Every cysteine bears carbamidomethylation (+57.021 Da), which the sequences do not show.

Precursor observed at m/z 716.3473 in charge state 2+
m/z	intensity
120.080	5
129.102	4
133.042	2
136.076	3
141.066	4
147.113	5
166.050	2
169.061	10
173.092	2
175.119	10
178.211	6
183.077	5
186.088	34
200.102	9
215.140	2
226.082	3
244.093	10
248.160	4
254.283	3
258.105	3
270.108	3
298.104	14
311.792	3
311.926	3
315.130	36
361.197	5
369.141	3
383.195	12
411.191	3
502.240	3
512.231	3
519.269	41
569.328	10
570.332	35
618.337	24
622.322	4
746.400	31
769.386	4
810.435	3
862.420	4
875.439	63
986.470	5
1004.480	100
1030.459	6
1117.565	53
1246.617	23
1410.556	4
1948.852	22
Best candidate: ANELEEQVGTWR 99%
Chemical formula: C61H94N18O22
Precursor mass error: +0.7 ppm
Share of listed intensity explained: 72%
Backbone bonds with an ion: 9 of 11
Protein match: Bromodomain-containing protein DDB_G0270170-like isoform X1 (LOC113495553, A0A7E5VPM1)
Observed mass: 1430.680 Da
Order not fixed by the main ion series: A1-N2, G9-T10
Assignments: b2-17 = 169.061; y1 = 175.119; b2 = 186.088; internal NE-18 = 226.082; internal NE = 244.093; b3-17 = 298.104; b3 = 315.130; y2 = 361.197; b4-17 = 411.191; y4-17 = 502.240; y4 = 519.269; y5 = 618.337; y6 = 746.400; y7 = 875.439; y8-18 = 986.470; y8 = 1004.480; y9 = 1117.565; y10 = 1246.617

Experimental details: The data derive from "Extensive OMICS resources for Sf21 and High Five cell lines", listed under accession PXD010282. Species listed for the study: Spodoptera frugiperda and Trichoplusia ni. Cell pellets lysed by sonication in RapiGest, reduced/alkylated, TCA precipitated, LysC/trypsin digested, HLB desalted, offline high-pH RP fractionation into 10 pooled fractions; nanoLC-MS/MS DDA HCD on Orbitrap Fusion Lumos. enzyme=trypsin. Multiply charged fragments may be listed at their singly charged m/z, since the data were charge-deconvoluted.